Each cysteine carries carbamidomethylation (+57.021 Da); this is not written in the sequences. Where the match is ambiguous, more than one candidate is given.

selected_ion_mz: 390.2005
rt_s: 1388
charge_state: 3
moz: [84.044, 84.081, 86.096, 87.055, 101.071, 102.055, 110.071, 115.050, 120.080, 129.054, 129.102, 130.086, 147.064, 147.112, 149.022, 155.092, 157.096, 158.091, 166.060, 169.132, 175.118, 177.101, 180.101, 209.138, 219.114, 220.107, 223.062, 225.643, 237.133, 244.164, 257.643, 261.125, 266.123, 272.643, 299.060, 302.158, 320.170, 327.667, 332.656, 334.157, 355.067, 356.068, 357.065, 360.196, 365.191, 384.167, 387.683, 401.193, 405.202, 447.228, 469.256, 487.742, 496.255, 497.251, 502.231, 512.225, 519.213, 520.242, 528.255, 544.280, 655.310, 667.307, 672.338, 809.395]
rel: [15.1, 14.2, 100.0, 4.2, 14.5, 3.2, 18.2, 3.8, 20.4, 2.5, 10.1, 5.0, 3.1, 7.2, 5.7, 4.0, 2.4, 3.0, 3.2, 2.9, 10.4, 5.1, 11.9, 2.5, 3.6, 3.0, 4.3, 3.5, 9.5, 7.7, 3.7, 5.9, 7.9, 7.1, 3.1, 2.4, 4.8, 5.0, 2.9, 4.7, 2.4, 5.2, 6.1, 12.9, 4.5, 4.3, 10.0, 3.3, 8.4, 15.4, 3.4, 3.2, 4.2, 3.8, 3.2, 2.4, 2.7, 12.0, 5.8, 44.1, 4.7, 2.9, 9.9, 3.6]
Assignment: IM[+15.9949]VHQPSGGAR
Estimated confidence: very high
Elemental formula: C48H81N17O15S
Matched intensity: 63%
Taxon: Sparus aurata
Observed mass: 1167.580 Da
Annotated peaks: 84.044 -> imm Q-NH3; 86.096 -> imm L/I; 87.055 -> internal GG-CO; 101.071 -> imm Q; 110.071 -> imm H; 115.050 -> internal GG; 158.091 -> y1-NH3; 175.118 -> y1; 209.138 -> internal VH-CO; 237.133 -> internal VH; 261.125 -> b2; 266.123 -> internal HQ; 272.643 -> y6^2+; 327.667 -> y7-H2O^2+; 360.196 -> b3; 365.191 -> internal VHQ; 384.167 -> internal M[+15.9949]VH; 405.202 -> b7^2+; 447.228 -> y5; 469.256 -> a4; 496.255 -> y10-CH4SO^2+; 497.251 -> b4; 512.225 -> internal M[+15.9949]VHQ; 528.255 -> y10^2+; 544.280 -> y6; 655.310 -> y7-NH3; 672.338 -> y7; 809.395 -> b7

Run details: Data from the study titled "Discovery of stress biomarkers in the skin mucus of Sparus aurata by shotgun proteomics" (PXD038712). The sample was taken from Sparus aurata. The sample: material: skin mucus; treatment: hypoxia. enzyme=trypsin. MS/MS acquired on Q Exactive.